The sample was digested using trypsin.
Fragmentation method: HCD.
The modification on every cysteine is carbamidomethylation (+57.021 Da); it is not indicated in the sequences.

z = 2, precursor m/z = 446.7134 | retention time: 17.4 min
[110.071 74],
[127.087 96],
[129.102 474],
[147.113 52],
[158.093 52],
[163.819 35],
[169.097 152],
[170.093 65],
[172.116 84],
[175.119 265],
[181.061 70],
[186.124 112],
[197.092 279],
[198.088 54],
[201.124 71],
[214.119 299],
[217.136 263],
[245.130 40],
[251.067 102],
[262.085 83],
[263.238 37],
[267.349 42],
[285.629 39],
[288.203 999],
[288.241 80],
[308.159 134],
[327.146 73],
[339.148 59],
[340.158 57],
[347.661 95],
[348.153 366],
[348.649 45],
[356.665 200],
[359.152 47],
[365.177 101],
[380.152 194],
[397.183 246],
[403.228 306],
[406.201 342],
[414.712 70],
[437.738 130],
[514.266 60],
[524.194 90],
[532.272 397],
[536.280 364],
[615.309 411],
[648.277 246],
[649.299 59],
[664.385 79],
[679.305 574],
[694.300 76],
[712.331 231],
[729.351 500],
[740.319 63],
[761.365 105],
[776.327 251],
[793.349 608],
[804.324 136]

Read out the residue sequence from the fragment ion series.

Precursor (2+) at m/z 446.7134: neutral mass 891.412 Da.

y series from the C-terminal end, starting value H2O + H+ (19.018):
y1 175.119: +156.101 = R
y2 288.203: +113.084 = L/I
y3 403.228: +115.025 = D
y4 532.272: +129.044 = E
y5 679.305: +147.033 = M(+15.99)
y6 793.349: +114.044 = N
Remainder from the last y ion to MH+: 99.07 = V

The assignment is VNM[Oxidation]EDLR, and calculation gives its mass as 891.412 Da. The ladders do not distinguish L from I.

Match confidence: secure, 99%
Fragment ions:
175.119	y1
288.203	y2
403.228	y3
532.272	y4
679.305	y5
340.158	y5++
793.349	y6
397.183	y6++
214.119	b2
158.093	y1-NH3
514.266	y4-H2O
615.309	y5-CH4SO
308.159	y5-CH4SO++
729.351	y6-CH4SO
776.327	y6-NH3
365.177	y6-CH4SO++
197.092	b2-NH3
186.124	a2
414.712	parent-CH4SO++
262.085	NM[Oxidation] internal